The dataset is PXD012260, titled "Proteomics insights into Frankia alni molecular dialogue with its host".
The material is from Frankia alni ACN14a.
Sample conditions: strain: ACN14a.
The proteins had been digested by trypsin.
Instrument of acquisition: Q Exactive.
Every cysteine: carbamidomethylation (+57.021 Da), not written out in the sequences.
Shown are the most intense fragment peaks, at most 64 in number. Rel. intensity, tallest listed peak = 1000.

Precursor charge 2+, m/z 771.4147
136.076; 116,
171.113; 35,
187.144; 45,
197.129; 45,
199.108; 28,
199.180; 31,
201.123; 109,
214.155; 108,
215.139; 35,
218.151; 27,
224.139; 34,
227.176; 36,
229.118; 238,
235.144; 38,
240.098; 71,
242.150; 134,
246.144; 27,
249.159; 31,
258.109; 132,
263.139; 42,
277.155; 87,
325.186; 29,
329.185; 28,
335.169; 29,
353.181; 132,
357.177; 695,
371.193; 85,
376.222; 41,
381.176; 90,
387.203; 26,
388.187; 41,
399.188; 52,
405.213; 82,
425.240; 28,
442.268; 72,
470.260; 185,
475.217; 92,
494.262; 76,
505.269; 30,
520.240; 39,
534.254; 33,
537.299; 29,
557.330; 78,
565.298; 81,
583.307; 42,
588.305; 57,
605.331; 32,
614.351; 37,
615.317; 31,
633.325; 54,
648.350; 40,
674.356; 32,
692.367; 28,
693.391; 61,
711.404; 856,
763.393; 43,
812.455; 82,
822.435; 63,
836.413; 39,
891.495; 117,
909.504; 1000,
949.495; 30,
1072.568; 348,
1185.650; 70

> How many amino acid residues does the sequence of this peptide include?
Residues: 14.

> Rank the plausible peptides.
{"VEQLYPTPGPELAK": "very high"}

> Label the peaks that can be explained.
  136.08 imm. Y
  171.11 int(PT-CO)
  199.11 int(PT)
  201.12 a2
  214.16 int(QL-CO)
  218.15 y2
  229.12 b2
  240.10 int(EQ-H2O)
  242.15 int(QL)
  249.16 int(LY-CO)
  258.11 int(EQ)
  277.16 int(LY)
  329.19 a3
  353.18 int(PTPG)
  357.18 b3
  371.19 int(EQL)
  381.18 int(PGPE)
  405.21 int(QLY)
  442.27 y4-H2O
  470.26 b4
  494.26 int(PGPEL)
  534.25 int(EQLY)
  557.33 y5
  565.30 int(PGPELA)
  605.33 a5
  614.35 y6
  615.32 b5-H2O
  633.33 b5
  648.35 y12-H2O++
  693.39 y7-H2O
  711.40 y7
  812.46 y8
  891.50 y9-H2O
  909.50 y9
  1072.57 y10
  1185.65 y11

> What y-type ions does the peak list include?
y2, y5, y6, y7, y8, y9, y10 and y11.

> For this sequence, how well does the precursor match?
Since the calculated m/z is 771.4141, the error works out to +0.7 ppm.